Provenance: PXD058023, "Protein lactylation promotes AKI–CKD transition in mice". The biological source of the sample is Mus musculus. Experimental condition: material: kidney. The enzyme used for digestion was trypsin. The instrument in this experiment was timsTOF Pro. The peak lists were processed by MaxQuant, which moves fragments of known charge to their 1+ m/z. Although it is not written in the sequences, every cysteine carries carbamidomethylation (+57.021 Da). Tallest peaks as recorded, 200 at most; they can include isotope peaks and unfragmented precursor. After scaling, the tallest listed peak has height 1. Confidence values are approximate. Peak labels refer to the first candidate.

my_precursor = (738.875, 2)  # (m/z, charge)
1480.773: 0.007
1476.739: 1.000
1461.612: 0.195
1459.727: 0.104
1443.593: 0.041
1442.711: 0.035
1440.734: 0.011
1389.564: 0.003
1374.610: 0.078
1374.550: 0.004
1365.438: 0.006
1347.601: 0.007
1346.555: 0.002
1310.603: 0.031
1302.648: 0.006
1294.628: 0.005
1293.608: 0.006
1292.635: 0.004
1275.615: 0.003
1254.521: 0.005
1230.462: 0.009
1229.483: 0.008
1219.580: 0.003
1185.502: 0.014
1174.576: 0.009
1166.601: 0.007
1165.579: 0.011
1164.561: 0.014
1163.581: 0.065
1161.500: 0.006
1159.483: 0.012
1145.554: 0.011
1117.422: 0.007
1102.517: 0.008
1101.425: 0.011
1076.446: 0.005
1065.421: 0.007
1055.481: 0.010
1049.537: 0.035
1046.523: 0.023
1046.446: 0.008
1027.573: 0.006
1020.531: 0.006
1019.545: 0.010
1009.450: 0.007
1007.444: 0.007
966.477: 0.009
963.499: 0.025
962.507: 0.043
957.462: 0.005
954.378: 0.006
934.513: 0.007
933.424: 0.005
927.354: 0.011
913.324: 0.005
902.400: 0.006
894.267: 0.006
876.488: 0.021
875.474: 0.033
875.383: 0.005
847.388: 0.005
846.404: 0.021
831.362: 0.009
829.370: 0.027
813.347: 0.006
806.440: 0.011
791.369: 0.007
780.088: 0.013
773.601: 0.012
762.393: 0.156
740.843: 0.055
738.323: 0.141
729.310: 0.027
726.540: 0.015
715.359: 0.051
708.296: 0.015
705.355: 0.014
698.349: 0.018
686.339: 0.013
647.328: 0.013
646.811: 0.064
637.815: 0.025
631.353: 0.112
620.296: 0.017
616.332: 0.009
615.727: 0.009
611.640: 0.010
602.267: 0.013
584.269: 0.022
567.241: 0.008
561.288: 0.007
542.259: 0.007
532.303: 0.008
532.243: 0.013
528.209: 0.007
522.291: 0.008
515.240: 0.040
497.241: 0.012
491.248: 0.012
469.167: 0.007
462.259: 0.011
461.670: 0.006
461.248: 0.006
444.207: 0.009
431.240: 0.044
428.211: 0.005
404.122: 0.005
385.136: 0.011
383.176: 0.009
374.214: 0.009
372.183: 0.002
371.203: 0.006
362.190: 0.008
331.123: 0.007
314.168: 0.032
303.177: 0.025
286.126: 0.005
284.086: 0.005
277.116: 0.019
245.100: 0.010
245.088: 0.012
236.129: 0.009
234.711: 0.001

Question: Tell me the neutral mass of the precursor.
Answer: Applying (m/z − 1.00728) × 2 yields 1475.735 Da.

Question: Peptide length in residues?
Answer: Its length is 13 residues.

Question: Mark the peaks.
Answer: y2 = 303.177; b3 = 314.168; int. ENS = 331.123; y3 = 374.214; b4 = 428.211; y4 = 431.240; int. LENS = 444.207; b5-18 = 497.241; b5 = 515.240; b6-18 = 584.269; b6 = 602.267; y5 = 631.353; y11-18^2 = 637.815; y11^2 = 646.811; b7-17 = 698.349; b7 = 715.359; y6 = 762.393; b8-17 = 829.370; b8 = 846.404; y7 = 875.474; y8 = 962.507; b9 = 1046.523; y9 = 1049.537; y10-18 = 1145.554; y10 = 1163.581; b11 = 1174.576; y11-17 = 1275.615; y11 = 1292.635; b12 = 1302.648; parent = 1476.739

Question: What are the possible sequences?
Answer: ALENSSIMK(+72.02)GAQR [high, 90%]

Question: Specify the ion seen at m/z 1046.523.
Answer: At m/z 1046.523 the ion is b9, which denotes the first 9 residues (ALENSSIMK), charge 1+.

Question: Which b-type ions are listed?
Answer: b3, b4, b5, b6, b7, b8, b9, b11 and b12.